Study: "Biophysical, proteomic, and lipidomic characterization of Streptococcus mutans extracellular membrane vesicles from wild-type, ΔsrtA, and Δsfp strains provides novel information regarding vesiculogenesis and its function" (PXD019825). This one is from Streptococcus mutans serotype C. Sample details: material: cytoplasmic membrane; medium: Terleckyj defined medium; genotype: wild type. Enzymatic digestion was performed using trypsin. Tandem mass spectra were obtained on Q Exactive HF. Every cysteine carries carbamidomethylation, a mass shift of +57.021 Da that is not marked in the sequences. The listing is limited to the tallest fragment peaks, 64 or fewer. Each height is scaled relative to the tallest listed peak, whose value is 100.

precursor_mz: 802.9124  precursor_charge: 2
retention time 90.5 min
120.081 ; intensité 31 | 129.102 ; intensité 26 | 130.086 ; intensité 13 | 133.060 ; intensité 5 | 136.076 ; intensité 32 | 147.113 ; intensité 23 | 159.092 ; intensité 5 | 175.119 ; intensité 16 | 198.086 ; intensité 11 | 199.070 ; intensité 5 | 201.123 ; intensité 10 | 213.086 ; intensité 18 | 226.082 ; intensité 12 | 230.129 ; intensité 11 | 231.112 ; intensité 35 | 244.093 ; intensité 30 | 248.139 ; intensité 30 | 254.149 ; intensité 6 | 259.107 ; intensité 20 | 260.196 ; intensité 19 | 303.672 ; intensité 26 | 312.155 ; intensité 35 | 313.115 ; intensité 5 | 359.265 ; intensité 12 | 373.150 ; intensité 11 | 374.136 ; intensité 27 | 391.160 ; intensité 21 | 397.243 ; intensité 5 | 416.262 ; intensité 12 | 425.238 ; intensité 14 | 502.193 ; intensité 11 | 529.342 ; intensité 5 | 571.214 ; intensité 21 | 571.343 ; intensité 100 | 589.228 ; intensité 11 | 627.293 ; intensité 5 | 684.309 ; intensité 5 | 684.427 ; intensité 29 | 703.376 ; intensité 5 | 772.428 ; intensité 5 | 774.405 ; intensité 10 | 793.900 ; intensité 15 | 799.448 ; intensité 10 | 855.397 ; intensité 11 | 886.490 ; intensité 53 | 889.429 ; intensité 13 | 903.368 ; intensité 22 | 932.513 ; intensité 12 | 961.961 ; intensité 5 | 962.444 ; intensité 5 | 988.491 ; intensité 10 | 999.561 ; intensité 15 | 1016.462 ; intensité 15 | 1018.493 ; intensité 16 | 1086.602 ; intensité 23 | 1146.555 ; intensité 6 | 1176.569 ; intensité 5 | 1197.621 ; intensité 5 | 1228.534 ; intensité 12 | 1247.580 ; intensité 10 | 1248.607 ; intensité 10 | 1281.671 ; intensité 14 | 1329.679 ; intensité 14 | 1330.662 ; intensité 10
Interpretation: QFDQSISDIPDVLK, very strong, 99%
PTMs: none
Theoretical neutral mass: 1603.8094 Da
Matched intensity: 62%
Bonds covered: 11 of 13
From protein: Aminotransferase (IGS65_007805, A0AAX1K1Z3)
Location: 21-34
Measured neutral mass: 1603.810 Da
Order taken from the database: Q1-F2, P10-D11
Fragment annotation: y1+ at 147.113 | y2+ at 260.196 | y3+ at 359.265 | y5+ at 571.343 | y6+ at 684.427 | y7+ at 799.448 | y8+ at 886.490 | y9+ at 999.561 | y10+ at 1086.602 | y12+ at 1329.679 | b3+ at 391.160 | y1-H2O+ at 129.102 | y1-NH3+ at 130.086 | y11-NH3+ at 1197.621 | b2-NH3+ at 259.107 | b3-H2O+ at 373.150 | b3-NH3+ at 374.136 | b4-NH3+ at 502.193 | b5-NH3+ at 589.228 | b9-H2O+ at 1016.462 | b11-H2O+ at 1228.534 | a2+ at 248.139 | prec-H2O++ at 793.900 | SI internal at 201.123 | PD internal at 213.086 | DQ internal at 244.093 | PDV internal at 312.155 | IPDV internal at 425.238 | F immonium at 120.081